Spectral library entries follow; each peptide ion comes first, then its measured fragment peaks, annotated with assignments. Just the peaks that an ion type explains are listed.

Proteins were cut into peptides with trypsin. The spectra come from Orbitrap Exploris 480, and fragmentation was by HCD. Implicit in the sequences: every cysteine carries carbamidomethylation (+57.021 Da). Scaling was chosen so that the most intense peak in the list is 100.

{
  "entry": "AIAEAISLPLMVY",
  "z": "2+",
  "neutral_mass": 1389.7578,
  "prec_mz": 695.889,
  "mz": [136.08, 157.13, 182.08, 183.15, 185.13, 201.09, 203.12, 211.14, 231.12, 256.17, 272.12, 281.15, 342.18, 385.21, 441.25, 456.25, 569.33, 622.33, 638.35, 656.36, 751.43, 769.45],
  "intensity": [45, 66, 70, 19, 49, 18, 30, 51, 22, 22, 36, 53, 46, 26, 21, 50, 21, 21, 100, 33, 57, 27],
  "ann": ["immonium Y", "a(2)", "y(1)", "int. LP-CO", "b(2)", "int. AE", "int. MV-CO", "int. LP", "int. MV", "b(3)", "int. AEA", "y(2)", "int. PLM", "b(4)", "int. PLMV", "b(5)", "b(6)", "y(5)", "b(7)-H2O", "b(7)", "b(8)-H2O", "b(8)"]
}
Probability correct: 0.99

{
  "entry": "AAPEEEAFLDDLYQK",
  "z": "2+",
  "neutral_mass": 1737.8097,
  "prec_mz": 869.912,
  "mz": [115.09, 120.08, 129.10, 130.09, 136.08, 147.11, 199.11, 227.10, 240.13, 257.16, 258.15, 275.17, 292.13, 356.15, 438.24, 485.19, 551.32, 556.22, 666.35, 703.29, 781.37, 798.87, 894.46, 1041.52, 1112.56, 1241.60, 1370.65, 1499.69],
  "intensity": [19, 57, 58, 17, 56, 33, 63, 100, 14, 15, 29, 27, 15, 73, 36, 55, 29, 39, 32, 19, 43, 33, 53, 69, 54, 39, 45, 21],
  "ann": ["a(2)", "immonium F", "y(1)-H2O", "y(1)-NH3", "immonium Y", "y(1)", "int. PE-CO", "int. PE", "b(3)", "y(2)-H2O", "y(2)-NH3", "y(2)", "int. YQ", "int. PEE", "y(3)", "int. PEEE", "y(4)", "int. PEEEA", "y(5)", "int. PEEEAF", "y(6)", "y(13)++", "y(7)", "y(8)", "y(9)", "y(10)", "y(11)", "y(12)"]
}
Probability correct: 0.99

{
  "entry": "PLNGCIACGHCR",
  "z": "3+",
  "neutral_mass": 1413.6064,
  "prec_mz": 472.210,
  "mz": [110.07, 133.04, 175.12, 183.15, 211.14, 332.10, 529.23, 689.26, 760.30, 873.38],
  "intensity": [91, 22, 100, 51, 15, 14, 28, 45, 55, 20],
  "ann": ["immonium H", "immonium C(cam)", "y(1)", "a(2)", "b(2)", "int. NGC", "y(4)", "y(5)", "y(6)", "y(7)"]
}
Probability correct: 0.99

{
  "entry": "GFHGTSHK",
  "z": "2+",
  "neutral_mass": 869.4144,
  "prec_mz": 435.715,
  "mz": [110.07, 120.08, 129.10, 130.09, 147.11, 177.10, 195.09, 225.10, 266.16, 284.17, 285.13, 324.15, 324.66, 333.67, 342.16, 371.20, 383.17, 426.71, 511.26, 529.27, 569.24, 587.26, 648.32, 666.33],
  "intensity": [100, 18, 38, 19, 22, 31, 6, 4, 7, 8, 5, 24, 24, 41, 13, 5, 14, 5, 16, 39, 5, 4, 5, 16],
  "ann": ["immonium H", "immonium F", "y(1)-H2O", "y(1)-NH3", "y(1)", "a(2)", "int. HG", "int. SH", "y(2)-H2O", "y(2)", "int. FH", "b(3)-H2O", "y(6)-H2O++", "y(6)++", "b(3)", "y(3)", "int. HGTS", "precursor-H2O++", "y(5)-H2O", "y(5)", "b(6)-H2O", "b(6)", "y(6)-H2O", "y(6)"]
}
Probability correct: 0.99

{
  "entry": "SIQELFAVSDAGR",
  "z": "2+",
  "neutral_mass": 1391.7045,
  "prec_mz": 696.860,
  "mz": [120.08, 173.13, 175.12, 183.11, 201.12, 230.11, 240.10, 242.15, 258.11, 303.18, 318.18, 329.18, 371.19, 418.20, 440.21, 458.22, 505.24, 587.80, 604.30, 675.34, 822.41, 935.49, 1064.54, 1175.57, 1192.60],
  "intensity": [28, 55, 16, 5, 22, 7, 7, 19, 32, 34, 8, 18, 16, 7, 7, 23, 34, 14, 34, 61, 100, 44, 38, 8, 18],
  "ann": ["immonium F", "a(2)", "y(1)", "b(2)-H2O", "b(2)", "int. QE-CO", "int. QE-H2O", "int. IQ", "int. QE", "y(3)", "int. FAV", "b(3)", "int. IQE", "y(4)", "b(4)-H2O", "b(4)", "y(5)", "y(11)-H2O++", "y(6)", "y(7)", "y(8)", "y(9)", "y(10)", "y(11)-NH3", "y(11)"]
}
Probability correct: 0.99